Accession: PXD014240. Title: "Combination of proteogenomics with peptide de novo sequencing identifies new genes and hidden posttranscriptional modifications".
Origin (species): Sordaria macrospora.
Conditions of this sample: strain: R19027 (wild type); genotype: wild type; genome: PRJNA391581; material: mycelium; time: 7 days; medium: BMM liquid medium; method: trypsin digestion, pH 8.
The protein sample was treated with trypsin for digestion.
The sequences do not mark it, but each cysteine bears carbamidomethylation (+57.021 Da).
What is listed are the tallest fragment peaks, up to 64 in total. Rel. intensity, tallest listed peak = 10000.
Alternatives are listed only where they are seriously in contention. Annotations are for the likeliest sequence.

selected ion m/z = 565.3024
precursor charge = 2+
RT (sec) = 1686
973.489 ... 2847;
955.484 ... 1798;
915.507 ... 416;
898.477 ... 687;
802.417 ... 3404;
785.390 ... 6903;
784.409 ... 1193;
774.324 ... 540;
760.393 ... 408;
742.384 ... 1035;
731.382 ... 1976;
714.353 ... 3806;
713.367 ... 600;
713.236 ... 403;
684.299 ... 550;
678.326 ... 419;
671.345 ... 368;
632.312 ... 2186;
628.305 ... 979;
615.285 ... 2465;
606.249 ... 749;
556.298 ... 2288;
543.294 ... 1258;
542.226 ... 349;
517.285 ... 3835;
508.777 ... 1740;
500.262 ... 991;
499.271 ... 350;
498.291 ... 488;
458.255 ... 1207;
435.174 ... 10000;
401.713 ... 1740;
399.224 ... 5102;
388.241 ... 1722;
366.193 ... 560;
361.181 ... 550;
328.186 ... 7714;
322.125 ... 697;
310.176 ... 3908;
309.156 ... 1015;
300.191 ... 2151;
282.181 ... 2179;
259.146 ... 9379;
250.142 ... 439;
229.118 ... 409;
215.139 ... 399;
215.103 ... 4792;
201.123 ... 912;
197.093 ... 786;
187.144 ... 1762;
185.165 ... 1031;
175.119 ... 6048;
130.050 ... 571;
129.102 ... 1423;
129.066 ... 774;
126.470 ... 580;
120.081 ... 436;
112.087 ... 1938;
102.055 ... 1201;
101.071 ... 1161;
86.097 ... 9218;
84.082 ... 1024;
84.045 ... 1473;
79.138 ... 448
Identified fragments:
175.119,y1
388.241,y3
517.285,y4
632.312,y5
731.382,y6
366.193,y6²⁺
802.417,y7
401.713,y7²⁺
915.507,y8
458.255,y8²⁺
508.777,y9²⁺
215.103,b2
328.186,b3
399.224,b4
498.291,b5
955.484,b9
499.271,y4-H2O
500.262,y4-NH3
615.285,y5-NH3
713.367,y6-H2O
714.353,y6-NH3
784.409,y7-H2O
785.390,y7-NH3
898.477,y8-NH3
197.093,b2-H2O
310.176,b3-H2O
300.191,a3
556.298,precursor-H2O²⁺
187.144,internal TI-CO
215.139,internal TI
84.045,immonium E-H2O
86.097,immonium L/I
102.055,immonium E
112.087,immonium R-NH3
Best candidate: [+42.0106]-ATIAVDEGRR (0.99)
Modifications: acetylation on the N-terminus | Formula: C46H80N16O17 | Precursor mass error: +1.3 ppm | Share of listed intensity explained: 67% | Backbone bonds with an ion: 8 of 9 | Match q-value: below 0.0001 | Organism: Sordaria macrospora | Residues whose order the peaks leave open: G8-R9